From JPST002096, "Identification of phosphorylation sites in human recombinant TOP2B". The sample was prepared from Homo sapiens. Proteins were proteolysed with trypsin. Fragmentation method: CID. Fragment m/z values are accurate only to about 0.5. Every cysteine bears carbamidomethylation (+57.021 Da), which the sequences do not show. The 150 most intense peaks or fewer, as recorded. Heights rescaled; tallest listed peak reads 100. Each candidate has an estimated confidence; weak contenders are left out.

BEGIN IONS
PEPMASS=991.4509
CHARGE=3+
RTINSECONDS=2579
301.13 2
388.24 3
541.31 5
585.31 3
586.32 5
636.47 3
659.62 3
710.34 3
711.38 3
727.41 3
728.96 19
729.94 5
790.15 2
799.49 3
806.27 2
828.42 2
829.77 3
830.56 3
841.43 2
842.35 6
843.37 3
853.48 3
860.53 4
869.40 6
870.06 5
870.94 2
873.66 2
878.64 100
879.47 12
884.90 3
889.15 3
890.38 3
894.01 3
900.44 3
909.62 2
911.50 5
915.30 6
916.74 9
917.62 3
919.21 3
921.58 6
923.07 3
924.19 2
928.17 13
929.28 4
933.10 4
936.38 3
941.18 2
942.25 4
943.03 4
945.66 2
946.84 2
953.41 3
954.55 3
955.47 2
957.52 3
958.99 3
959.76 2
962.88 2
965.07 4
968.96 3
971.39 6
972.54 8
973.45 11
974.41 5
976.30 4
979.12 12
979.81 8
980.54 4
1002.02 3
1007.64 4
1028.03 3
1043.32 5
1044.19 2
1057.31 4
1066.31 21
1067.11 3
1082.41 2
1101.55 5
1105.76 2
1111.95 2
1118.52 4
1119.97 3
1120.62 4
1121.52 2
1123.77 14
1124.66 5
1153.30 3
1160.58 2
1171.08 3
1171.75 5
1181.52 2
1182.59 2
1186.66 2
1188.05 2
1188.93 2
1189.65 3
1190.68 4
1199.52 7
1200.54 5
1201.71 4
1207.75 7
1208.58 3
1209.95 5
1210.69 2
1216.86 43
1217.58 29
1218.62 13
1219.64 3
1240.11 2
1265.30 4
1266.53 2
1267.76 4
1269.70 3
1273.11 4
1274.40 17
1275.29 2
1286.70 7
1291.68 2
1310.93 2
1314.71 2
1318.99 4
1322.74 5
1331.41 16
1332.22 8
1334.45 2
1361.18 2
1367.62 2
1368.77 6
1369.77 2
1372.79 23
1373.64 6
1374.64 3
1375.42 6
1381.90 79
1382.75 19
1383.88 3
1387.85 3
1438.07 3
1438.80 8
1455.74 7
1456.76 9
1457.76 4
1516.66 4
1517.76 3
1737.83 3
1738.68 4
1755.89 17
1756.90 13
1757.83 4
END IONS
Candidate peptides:
- PITNDGEDEFVPSDGLDKDEYTFSPGK | very strong, 99%
Modifications: none
Formula: C130H190N30O50
Mass error: +2.1 ppm
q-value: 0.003
From protein: DNA topoisomerase 2-beta (TOP2B, Q02880)
Location: 1401-1427
Measured neutral mass: 2971.331 Da
Termini: one end was not made by the enzyme
Fragment ions: 878.64 y(16)++; 1381.90 y(25)++; 1216.86 y(22)++; 1217.58 b(11); 1372.79 y(25)-H2O++; 1066.31 y(19)++; 728.96 y(13)++; 1274.40 y(23)++; 1755.89 y(16); 1331.41 y(24)++; 1123.77 y(20)++; 1218.62 b(11) isotope; 1756.90 y(16) isotope; 928.17 y(17)++; 1456.76 y(13); 971.39 b(9); 842.35 b(8); 1171.75 y(10); 541.31 b(5); 1118.52 b(10); 1457.76 y(13) isotope; 1516.66 b(14); 799.49 y(7); 727.41 b(7); 388.24 y(4); 636.47 y(6); 843.37 b(8) isotope; 1517.76 b(14) isotope; 1314.71 b(12)